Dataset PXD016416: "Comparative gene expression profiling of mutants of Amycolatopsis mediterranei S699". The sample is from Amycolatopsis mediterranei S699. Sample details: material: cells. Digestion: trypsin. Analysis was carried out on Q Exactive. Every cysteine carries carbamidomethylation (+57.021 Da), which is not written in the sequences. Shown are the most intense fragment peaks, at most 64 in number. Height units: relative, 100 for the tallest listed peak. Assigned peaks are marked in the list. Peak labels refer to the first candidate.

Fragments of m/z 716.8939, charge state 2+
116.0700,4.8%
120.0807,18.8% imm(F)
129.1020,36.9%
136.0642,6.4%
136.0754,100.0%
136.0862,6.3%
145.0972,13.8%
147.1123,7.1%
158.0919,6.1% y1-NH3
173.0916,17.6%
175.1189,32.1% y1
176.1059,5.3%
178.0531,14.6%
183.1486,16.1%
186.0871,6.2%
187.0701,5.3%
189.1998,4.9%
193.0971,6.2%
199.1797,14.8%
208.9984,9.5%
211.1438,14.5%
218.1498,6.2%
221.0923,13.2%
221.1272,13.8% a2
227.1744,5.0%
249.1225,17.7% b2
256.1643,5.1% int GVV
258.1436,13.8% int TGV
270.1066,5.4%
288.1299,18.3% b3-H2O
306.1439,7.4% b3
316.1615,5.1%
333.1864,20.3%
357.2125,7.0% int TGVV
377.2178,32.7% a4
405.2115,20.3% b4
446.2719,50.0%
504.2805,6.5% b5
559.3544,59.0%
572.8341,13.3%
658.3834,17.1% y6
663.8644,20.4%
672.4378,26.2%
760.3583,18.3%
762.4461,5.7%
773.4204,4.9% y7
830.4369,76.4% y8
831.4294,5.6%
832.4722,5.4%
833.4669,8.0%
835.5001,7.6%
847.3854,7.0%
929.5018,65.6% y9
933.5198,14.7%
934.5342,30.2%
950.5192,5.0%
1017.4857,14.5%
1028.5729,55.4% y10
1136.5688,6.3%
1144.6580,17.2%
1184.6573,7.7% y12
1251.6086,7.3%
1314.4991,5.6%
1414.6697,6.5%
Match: FTGVVVGDAAVLER
ID confidence: 99%
Precursor mass error: +0.7 ppm
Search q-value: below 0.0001
Protein: Peptidase M16 (RAM_05845, A0A9R0NSA7)
Organism: Amycolatopsis mediterranei
Observed mass: 1431.773 Da
Order not shown by the fragments: F1-T2, A9-E13